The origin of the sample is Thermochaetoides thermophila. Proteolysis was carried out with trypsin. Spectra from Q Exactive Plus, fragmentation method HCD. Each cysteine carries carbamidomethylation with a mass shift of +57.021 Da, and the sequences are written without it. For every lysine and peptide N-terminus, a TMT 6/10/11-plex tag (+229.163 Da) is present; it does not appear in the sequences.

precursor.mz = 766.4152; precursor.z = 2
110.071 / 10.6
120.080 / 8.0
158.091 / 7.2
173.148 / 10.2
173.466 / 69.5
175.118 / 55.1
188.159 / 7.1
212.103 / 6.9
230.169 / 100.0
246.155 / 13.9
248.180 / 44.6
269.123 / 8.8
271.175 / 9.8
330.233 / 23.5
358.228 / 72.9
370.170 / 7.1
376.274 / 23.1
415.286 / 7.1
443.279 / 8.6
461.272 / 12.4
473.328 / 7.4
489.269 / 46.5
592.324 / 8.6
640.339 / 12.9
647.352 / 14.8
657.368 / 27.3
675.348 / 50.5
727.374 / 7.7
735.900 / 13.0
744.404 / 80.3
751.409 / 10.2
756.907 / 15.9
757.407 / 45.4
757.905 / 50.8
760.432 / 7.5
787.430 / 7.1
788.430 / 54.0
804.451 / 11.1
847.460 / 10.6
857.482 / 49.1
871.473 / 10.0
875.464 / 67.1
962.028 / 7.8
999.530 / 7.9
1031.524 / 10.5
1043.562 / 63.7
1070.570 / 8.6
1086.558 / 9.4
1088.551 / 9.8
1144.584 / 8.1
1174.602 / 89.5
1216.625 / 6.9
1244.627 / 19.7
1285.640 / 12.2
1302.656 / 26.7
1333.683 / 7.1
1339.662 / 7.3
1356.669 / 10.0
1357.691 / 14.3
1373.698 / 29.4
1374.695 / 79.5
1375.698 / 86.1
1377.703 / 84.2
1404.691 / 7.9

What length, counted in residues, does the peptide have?
It has 11 residues.

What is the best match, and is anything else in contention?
{"QMWLSPNGTIR": 0.99}

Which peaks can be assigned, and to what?
y1-17: 158.09
y1: 175.12
internal-PN: 212.10
whole tag: 230.17
internal-PNG: 269.12
y2-17: 271.18
a1: 330.23
b1: 358.23
internal-PNGT: 370.17
a2: 461.27
b2: 489.27
y6-17: 640.34
a3: 647.35
y6: 657.37
b3: 675.35
y7-17: 727.37
y7: 744.40
p-18^2+: 757.41
p-17^2+: 757.91
a4: 760.43
b4: 788.43
y8: 857.48
b5: 875.46
y9: 1043.56
b7: 1086.56
y10: 1174.60
a9: 1216.63
b9: 1244.63

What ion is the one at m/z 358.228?
The peak at m/z 358.228 is assigned to b1, which represents the first residue (Q), charge 1+.

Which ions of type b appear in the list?
b1, b2, b3, b4, b5, b7 and b9.